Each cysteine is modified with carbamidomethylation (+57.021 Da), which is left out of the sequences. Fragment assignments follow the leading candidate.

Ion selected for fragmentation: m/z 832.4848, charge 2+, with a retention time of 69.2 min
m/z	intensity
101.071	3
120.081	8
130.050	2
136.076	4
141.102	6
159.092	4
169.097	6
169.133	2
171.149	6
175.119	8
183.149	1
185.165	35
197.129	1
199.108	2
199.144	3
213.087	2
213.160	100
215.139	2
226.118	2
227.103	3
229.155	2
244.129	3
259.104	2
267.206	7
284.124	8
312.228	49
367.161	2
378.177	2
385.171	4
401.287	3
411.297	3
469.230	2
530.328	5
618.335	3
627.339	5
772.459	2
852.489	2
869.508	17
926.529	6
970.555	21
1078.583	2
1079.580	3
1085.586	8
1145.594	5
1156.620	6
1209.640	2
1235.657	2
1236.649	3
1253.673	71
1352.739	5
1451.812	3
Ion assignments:
175.119 y1 +R
401.287 y3 +IL
530.328 y4 +E
772.459 y6 +IE
869.508 y7 +P
970.555 y8 +T
1085.586 y9 +D
1156.620 y10 +A
1253.673 y11 +P
627.339 y11++
1352.739 y12 +V
1451.812 y13 +V
213.160 b2 +VI
312.228 b3 +V
411.297 b4 +V
852.489 y7-NH3
1235.657 y11-H2O
1236.649 y11-NH3
618.335 y11-H2O++
185.165 a2
141.102 int(PA-CO)
169.097 int(PA)
169.133 int(VP-CO)
171.149 int(VV-CO)
197.129 int(VP)
199.108 int(TP)
199.144 int(VV)
284.124 int(PAD)
385.171 int(PADT)
469.230 int(PIEE)
Likeliest peptide: VIVVPADTPIEEILR, probability 0.99
PTMs: none
Calculated mass: 1662.9556 Da
Mass error: -0.3 ppm
Intensity explained: 85%

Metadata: Taxon: Synechococcus elongatus PCC 7942 = FACHB-805. Recorded for this sample: strain: PCC 7942; material: isolated thylakoid membranes; genotype: wild type; medium: BG11; treatment: growth light (40 µmol photons m-2 s-1); time: 14 days. The digest was prepared with trypsin. The spectra were recorded on Q Exactive.